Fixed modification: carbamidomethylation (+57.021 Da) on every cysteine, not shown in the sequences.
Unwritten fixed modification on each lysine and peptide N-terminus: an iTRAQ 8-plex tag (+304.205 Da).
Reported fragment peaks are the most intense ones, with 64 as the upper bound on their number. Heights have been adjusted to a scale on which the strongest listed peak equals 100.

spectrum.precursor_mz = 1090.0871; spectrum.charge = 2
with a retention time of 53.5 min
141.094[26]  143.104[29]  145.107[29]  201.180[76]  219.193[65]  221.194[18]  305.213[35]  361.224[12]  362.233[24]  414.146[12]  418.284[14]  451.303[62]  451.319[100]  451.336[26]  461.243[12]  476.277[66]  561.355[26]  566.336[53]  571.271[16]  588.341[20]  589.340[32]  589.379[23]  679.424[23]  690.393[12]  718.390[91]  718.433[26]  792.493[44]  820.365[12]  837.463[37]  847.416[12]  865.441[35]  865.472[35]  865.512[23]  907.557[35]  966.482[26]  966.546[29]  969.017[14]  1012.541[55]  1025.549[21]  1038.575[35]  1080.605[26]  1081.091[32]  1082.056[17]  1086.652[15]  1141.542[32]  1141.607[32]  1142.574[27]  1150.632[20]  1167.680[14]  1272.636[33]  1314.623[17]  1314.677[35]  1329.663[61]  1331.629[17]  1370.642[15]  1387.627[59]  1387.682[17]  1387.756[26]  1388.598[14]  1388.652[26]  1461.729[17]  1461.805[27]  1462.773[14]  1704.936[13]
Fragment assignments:
- 451.319: y1 +K
- 566.336: y2 +D
- 679.424: y3 +L
- 907.557: y5 +DL
- 1038.575: y6 +M
- 1314.677: y8 +FE
- 362.233: b1 +G
- 476.277: b2 +N
- 718.390: b4 +LE
- 865.472: b5 +F
- 1012.541: b6 +F
- 1272.636: b8 +EM
- 1387.627: b9 +D
- 1370.642: b9-NH3
- 1081.091: prec-H2O²⁺
- 305.213: whole tag
Plausible peptides:
- GNLEFFEMDLLDK [99%]
Chemical formula: C85[13C]14H155N21[15N]2O29S; Calculated mass: 2178.1492 Da; Error: +4.8 ppm; Bond coverage: 11 of 12; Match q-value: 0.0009

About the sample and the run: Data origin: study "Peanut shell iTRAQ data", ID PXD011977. Sample from Arachis hypogaea. Sample details: run type: fraction series; material: shell; extract: high-pH reversed-phase peptide fraction; itraq channels: mixed treatment conditions. The proteins had been digested by trypsin. The experiment used TripleTOF 5600 as its mass spectrometer.